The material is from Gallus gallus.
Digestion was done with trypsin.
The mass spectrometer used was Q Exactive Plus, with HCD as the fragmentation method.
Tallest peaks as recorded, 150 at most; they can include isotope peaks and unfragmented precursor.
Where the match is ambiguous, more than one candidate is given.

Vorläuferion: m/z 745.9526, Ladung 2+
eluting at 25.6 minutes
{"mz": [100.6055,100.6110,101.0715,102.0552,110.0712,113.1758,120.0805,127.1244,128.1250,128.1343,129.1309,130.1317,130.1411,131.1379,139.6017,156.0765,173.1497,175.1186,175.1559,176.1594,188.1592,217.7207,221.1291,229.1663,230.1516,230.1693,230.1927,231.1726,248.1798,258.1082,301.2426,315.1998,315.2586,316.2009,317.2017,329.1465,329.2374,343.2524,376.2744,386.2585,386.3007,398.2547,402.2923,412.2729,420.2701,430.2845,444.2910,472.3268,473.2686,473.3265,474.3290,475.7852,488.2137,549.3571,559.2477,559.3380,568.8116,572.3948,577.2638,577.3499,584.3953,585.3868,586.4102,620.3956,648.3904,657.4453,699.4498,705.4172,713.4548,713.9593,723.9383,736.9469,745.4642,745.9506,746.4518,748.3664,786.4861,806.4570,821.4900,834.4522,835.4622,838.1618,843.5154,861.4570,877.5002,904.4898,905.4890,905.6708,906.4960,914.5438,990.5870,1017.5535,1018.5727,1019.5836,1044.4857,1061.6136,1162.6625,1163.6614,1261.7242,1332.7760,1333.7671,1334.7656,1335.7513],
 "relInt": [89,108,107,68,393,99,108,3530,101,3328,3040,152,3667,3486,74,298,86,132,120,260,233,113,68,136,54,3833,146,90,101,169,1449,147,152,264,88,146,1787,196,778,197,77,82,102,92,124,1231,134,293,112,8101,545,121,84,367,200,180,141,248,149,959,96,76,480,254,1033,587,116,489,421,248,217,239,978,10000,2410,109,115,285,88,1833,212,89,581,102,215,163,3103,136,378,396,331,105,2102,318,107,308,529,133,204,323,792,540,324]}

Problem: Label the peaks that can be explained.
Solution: {"102.0552": "imm. E", "120.0805": "imm. F", "127.1244": "tag reporter", "128.1250": "tag reporter", "128.1343": "tag reporter", "129.1309": "tag reporter", "130.1317": "tag reporter", "130.1411": "tag reporter", "131.1379": "tag reporter", "230.1693": "intact tag", "231.1726": "intact tag iso1", "258.1082": "int(AGE)", "301.2426": "a1", "329.1465": "int(AGEA)", "329.2374": "b1", "376.2744": "y1", "402.2923": "a2", "412.2729": "b2-H2O", "430.2845": "b2", "473.3265": "y2", "474.3290": "y2 iso1", "549.3571": "a3", "559.3380": "b3-H2O", "577.3499": "b3", "586.4102": "y3", "620.3956": "a4", "648.3904": "b4", "657.4453": "y4", "705.4172": "b5", "736.9469": "precursor-H2O^2", "745.9506": "precursor^2", "746.4518": "precursor^2 iso1", "786.4861": "y5", "806.4570": "a6", "834.4522": "b6", "835.4622": "b6 iso1", "843.5154": "y6", "877.5002": "a7", "905.4890": "b7", "906.4960": "b7 iso1", "914.5438": "y7", "1018.5727": "b8", "1019.5836": "b8 iso1", "1061.6136": "y8", "1162.6625": "y9", "1163.6614": "y9 iso1"}

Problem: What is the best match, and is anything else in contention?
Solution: [TMT6plex]-VTFAGEAIPK[TMT6plex]
Posterior probability: 99%
Lower-ranked matches: -